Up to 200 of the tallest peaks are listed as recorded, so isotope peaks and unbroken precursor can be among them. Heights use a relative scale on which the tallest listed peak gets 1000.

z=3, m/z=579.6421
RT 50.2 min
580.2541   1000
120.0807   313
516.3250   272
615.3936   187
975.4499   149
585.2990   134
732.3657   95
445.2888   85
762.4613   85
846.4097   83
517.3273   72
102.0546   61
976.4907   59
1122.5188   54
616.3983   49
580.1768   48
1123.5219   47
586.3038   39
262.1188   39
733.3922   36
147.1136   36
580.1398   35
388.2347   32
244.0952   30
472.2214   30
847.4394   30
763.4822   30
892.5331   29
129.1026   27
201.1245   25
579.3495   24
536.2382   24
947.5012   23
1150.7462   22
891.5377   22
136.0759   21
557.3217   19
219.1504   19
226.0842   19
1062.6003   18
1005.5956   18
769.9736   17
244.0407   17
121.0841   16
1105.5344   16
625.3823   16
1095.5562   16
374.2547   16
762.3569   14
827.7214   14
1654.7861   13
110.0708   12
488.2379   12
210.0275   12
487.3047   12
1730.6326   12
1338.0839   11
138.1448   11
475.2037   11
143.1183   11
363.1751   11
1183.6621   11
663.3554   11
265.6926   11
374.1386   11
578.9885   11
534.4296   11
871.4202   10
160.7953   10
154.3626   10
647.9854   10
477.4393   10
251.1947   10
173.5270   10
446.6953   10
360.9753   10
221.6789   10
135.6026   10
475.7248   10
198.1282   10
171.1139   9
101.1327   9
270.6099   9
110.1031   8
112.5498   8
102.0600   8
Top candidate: DREALFNEFVAAARK (prob. 0.99)
Modified residues: none
Chemical formula: C77H121N23O23
Calculated mass: 1735.9006 Da
Cleavages seen: 11 of 14
Precursor neutral mass: 1735.904 Da
Order not shown by the fragments: D1-R2, E3-A4, A13-R14
Fragment assignments: 120.0807: F immonium, 516.3250: y5, 615.3936: y6, 975.4499: b8, 585.2990: b5, 732.3657: b6, 445.2888: y4, 762.4613: y7, 846.4097: b7, 517.3273: y5 isotope, 102.0546: E immonium, 1122.5188: b9, 616.3983: y6 isotope, 1123.5219: b9 isotope, 586.3038: b5 isotope, 262.1188: internal FN, 733.3922: y13^2, 147.1136: y1, 244.0952: internal NE, 472.2214: b4, 129.1026: y1-H2O, 226.0842: internal NE-H2O, 121.0841: F immonium isotope, 374.2547: y3, 143.1183: internal VA-CO, 171.1139: internal VA

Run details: The sample analysed here came from Homo sapiens. Proteolytic enzyme: trypsin. For these spectra the fragmentation method was HCD.